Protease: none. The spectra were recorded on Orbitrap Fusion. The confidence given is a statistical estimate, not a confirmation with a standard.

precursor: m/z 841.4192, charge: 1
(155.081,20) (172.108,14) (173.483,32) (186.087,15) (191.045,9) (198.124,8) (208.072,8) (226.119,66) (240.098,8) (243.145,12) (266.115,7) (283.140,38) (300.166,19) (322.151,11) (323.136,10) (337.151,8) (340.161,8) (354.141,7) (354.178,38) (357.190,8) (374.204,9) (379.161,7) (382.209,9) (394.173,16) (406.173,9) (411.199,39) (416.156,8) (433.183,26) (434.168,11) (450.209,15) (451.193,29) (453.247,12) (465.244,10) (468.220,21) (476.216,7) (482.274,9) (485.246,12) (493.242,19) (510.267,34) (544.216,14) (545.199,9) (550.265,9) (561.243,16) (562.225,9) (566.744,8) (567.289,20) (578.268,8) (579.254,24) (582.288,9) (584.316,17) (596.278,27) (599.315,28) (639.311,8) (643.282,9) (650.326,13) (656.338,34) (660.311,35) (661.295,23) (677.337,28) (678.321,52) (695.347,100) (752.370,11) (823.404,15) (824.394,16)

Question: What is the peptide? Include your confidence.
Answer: {"GQGPQQVGA": "firm, 99%"}

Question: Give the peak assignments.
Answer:
695.347 b7
226.119 int. PQ
678.321 b7-NH3
411.199 int. QGPQ
354.178 int. PQQ
283.140 int. QGP
510.267 int. PQQVG
656.338 y7
451.193 b5-NH3
677.337 b7-H2O
599.315 y6
596.278 b6
579.254 b6-NH3
468.220 b5
155.081 int. GP
824.394 p-NH3
186.087 b2
823.404 p-H2O
450.209 b5-H2O
453.247 int. PQQV
322.151 b4-H2O
752.370 b8
323.136 b4-NH3
374.204 y4
582.288 y6-NH3
340.161 b4
578.268 b6-H2O
198.124 int. PQ-CO
639.311 y7-NH3